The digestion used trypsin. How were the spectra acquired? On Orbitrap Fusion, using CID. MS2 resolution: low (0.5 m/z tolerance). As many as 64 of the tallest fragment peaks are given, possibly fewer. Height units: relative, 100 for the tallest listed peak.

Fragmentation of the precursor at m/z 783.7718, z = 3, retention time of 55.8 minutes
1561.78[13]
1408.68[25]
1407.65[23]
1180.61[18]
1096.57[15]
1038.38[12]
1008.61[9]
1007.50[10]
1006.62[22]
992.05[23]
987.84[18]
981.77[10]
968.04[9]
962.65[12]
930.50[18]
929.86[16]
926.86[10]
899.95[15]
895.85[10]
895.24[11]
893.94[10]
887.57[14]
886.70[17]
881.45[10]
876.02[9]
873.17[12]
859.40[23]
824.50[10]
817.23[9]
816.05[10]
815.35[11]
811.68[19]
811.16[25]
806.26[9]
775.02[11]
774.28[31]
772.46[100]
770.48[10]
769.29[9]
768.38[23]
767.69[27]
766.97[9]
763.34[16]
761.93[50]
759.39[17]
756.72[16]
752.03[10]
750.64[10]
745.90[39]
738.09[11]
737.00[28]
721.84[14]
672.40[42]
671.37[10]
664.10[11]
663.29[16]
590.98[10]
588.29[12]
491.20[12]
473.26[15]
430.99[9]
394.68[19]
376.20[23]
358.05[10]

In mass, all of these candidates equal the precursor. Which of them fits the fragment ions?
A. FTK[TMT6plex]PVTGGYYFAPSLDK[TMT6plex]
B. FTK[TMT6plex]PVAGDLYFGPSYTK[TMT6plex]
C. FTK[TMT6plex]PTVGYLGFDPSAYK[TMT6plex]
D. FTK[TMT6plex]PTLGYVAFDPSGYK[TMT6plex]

Answer: A
The b and y ion matches total 14 for A, 9 for B, 2 for C and 3 for D.

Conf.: 0.99
What each peak is: y1 = 376.20, y5²⁺ = 394.68, y2-H2O = 473.26, y2 = 491.20, b3-H2O = 588.29, b9²⁺ = 590.98, b10²⁺ = 672.40, b11-H2O²⁺ = 737.00, b11²⁺ = 745.90, y5-H2O = 770.48, b12-H2O²⁺ = 772.46, y12²⁺ = 774.28, y6 = 859.40, b15²⁺ = 930.50, b16²⁺ = 987.84, y7 = 1006.62, y7 iso1 = 1007.50, b9 = 1180.61, b12 = 1561.78